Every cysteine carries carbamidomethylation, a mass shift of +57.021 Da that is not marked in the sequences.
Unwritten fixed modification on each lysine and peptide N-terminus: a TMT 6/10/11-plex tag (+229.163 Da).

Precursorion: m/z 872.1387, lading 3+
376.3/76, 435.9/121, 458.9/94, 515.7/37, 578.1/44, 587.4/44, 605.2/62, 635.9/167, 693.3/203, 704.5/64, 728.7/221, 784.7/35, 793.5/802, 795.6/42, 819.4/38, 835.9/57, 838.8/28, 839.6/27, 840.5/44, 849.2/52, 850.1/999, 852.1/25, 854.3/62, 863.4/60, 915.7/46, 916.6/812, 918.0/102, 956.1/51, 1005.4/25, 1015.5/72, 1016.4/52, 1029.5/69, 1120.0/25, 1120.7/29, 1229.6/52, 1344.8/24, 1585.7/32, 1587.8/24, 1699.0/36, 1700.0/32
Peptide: KPADWVDDAQ[+0.9840]IPDVNDK [near certain]
Mods: deamidation on Q10
Precursor mass error: +1.8 ppm
Matched intensity: 81%
Bonds covered: 10 of 16
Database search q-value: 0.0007
Organism: Paratrimastix pyriformis
Order not fixed by the main ion series: K1-D4, W5-D7, N15-D16
Fragment assignments: 850.1 b11++, 916.6 y6+, 793.5 b10++, 728.7 b9++, 693.3 b8++, 635.9 b7++, 435.9 b4++, 458.9 y6++, 376.3 y1+, 1029.5 y7+, 704.5 y4+, 605.2 y3+, 1229.6 y9+, 956.1 b13++, 819.4 y5+, 1699.0 b11+, 1700.0 b11+ isotope, 1585.7 b10+, 1120.0 b16++, 1344.8 y10+

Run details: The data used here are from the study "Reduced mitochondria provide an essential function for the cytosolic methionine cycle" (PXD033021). Sample species: Paratrimastix pyriformis. Recorded for this sample: material: cells; tmt channels: differential centrifugation subcellular fractions (LOPIT). The enzyme used for digestion was trypsin. Acquisition: CID on Orbitrap Fusion. Low-resolution MS/MS; allow 0.5 m/z on fragment masses.